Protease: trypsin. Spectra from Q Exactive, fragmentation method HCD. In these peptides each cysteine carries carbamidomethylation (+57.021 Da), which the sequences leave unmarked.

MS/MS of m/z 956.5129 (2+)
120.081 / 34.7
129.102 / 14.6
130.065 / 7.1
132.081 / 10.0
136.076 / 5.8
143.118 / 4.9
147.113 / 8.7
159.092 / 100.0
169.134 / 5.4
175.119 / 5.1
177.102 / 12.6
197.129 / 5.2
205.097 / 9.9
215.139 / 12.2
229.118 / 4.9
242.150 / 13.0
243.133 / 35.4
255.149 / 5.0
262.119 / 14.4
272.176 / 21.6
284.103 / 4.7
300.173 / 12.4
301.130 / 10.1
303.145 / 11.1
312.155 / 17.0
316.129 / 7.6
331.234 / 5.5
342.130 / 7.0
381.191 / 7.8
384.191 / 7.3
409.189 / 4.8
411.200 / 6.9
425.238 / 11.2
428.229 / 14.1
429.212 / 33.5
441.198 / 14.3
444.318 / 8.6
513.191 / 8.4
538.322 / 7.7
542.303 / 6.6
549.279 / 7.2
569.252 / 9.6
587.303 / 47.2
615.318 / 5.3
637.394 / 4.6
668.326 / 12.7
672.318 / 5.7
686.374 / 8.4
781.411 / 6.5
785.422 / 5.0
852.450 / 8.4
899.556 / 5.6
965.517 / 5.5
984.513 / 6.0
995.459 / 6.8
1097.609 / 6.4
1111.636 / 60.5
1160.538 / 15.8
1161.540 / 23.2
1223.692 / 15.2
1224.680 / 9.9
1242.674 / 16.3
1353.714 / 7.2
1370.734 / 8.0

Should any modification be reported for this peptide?
Nope.

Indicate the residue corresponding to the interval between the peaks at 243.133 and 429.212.
They sit 186.079 apart, and that matches tryptophan (W) (residue mass 186.079).

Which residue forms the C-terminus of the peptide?
Lysine (K).

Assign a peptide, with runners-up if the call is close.
  IEWIQMPDVEQVLALK (99%)

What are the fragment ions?
y1-H2O = 129.102; y1 = 147.113; Imm-W = 159.092; a2 = 215.139; b2 = 243.133; PDV internal = 312.155; y3 = 331.234; b3-H2O = 411.200; WIQ internal = 428.229; b3 = 429.212; PDVE internal = 441.198; y4 = 444.318; PDVEQ internal = 569.252; PDVEQV internal = 668.326; y8 = 899.556; b8-H2O = 995.459; y10 = 1111.636; y11 = 1242.674; y12-NH3 = 1353.714; y12 = 1370.734

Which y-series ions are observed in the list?
y1, y3, y4, y8, y10, y11 and y12.

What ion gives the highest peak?
The ion at m/z 159.092 is Imm-W, corresponding to the immonium ion of tryptophan.

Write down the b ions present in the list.
b2 and b3.